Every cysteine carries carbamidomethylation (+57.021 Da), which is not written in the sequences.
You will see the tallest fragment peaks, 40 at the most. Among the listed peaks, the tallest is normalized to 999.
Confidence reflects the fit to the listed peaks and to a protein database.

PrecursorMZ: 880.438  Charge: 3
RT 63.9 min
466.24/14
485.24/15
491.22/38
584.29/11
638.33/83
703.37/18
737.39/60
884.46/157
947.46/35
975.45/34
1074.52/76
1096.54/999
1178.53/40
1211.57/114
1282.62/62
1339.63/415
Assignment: LADNAPTYEVLLGADPDFVTASFGR, 90%
Mods: none; Monoisotopic mass: 2638.2915 Da; Source protein: Fe3+-siderophore ABC transporter,substrate binding protein (CMN_00335, A0AAI8ZG53); Observed mass: 2638.292 Da; Order taken from the database: L1-A5, P6-E9, P16-D17, T20-A21, S22-R25
Assigned peaks: y4 = 466.24 | b5 = 485.24 | PTYE internal = 491.22 | y6 = 638.33 | PTYEVL internal = 703.37 | y7 = 737.39 | y8 = 884.46 | b9 = 975.45 | b10 = 1074.52 | y10 = 1096.54 | y11 = 1211.57 | y12 = 1282.62 | y13 = 1339.63

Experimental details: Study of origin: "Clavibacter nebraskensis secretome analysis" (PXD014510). Taxonomy: Clavibacter nebraskensis NCPPB 2581. The protease here was trypsin. Instrument: Q Exactive.